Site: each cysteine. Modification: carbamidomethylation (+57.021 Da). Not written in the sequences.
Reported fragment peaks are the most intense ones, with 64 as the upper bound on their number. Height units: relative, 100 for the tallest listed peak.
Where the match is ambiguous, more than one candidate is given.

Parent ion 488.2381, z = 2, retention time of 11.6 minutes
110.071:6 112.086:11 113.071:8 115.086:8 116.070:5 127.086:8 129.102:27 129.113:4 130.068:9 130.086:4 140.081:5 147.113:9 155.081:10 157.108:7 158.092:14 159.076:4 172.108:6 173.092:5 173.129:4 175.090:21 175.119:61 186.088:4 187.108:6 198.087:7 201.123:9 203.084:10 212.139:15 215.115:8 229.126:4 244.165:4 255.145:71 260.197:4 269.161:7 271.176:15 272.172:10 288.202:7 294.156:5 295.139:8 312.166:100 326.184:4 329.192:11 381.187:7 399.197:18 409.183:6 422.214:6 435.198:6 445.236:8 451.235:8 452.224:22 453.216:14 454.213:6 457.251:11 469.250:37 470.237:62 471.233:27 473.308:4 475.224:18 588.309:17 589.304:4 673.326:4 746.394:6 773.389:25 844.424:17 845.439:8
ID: MAGQLGNER (near certain)
Precursor mass error: +1.3 ppm
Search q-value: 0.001
Annotated peaks:
110.071 6 n/a
112.086 11 R-NH3 immonium
113.071 8 n/a
115.086 8 n/a
116.070 5 n/a
127.086 8 n/a
129.102 27 n/a
129.113 4 R immonium
130.068 9 n/a
130.086 4 n/a
140.081 5 n/a
147.113 9 n/a
155.081 10 n/a
157.108 7 y1-H2O
158.092 14 y1-NH3
159.076 4 n/a
172.108 6 n/a
173.092 5 n/a
173.129 4 n/a
175.090 21 a2
175.119 61 y1
186.088 4 n/a
187.108 6 n/a
198.087 7 n/a
201.123 9 n/a
203.084 10 b2
212.139 15 n/a
215.115 8 n/a
229.126 4 n/a
244.165 4 n/a
255.145 71 n/a
260.197 4 n/a
269.161 7 n/a
271.176 15 n/a
272.172 10 n/a
288.202 7 n/a
294.156 5 n/a
295.139 8 n/a
312.166 100 n/a
326.184 4 n/a
329.192 11 n/a
381.187 7 n/a
399.197 18 n/a
409.183 6 n/a
422.214 6 n/a
435.198 6 n/a
445.236 8 n/a
451.235 8 n/a
452.224 22 n/a
453.216 14 n/a
454.213 6 n/a
457.251 11 n/a
469.250 37 n/a
470.237 62 n/a
471.233 27 n/a
473.308 4 n/a
475.224 18 y4
588.309 17 y5
589.304 4 n/a
673.326 4 n/a
746.394 6 n/a
773.389 25 y7
844.424 17 y8
845.439 8 n/a

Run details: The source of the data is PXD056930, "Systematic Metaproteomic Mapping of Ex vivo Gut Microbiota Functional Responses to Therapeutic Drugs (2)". Sample details: organism: human gut metagenome; material: feces (ex vivo cultured gut microbiota). The protein sample was treated with trypsin for digestion. Tandem mass spectra were obtained on Orbitrap Exploris 480 by means of HCD fragmentation.